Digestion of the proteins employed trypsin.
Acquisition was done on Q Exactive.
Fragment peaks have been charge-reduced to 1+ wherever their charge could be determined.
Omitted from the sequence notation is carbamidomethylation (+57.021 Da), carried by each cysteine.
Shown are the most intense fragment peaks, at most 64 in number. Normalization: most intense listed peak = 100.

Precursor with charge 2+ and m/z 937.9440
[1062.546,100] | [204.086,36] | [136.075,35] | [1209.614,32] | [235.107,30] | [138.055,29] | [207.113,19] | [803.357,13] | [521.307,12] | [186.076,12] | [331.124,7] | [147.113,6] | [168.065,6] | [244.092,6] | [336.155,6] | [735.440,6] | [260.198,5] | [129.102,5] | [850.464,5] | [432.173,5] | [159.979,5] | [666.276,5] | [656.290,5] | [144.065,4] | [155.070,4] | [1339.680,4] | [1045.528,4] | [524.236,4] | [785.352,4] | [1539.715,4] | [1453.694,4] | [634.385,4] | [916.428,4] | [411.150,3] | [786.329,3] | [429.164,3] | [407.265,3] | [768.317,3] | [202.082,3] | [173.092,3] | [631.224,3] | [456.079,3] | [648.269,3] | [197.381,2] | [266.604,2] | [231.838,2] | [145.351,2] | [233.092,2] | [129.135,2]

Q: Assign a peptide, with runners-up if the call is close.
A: YATSNEFPDDTLNFIK 99%

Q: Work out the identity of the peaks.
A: 147.113 y1 +K, 260.198 y2 +I, 407.265 y3 +F, 521.307 y4 +N, 634.385 y5 +L, 735.440 y6 +T, 850.464 y7 +D, 1062.546 y9 +PD, 1209.614 y10 +F, 235.107 b2 +YA, 336.155 b3 +T, 666.276 b6 +SNE, 129.102 y1-H2O, 1045.528 y9-NH3, 207.113 a2, 173.092 int AT, 202.082 int SN, 244.092 int NE, 331.124 int SNE, 429.164 int PDDT, 432.173 int TSNE, 656.290 int PDDTLN, 136.075 imm Y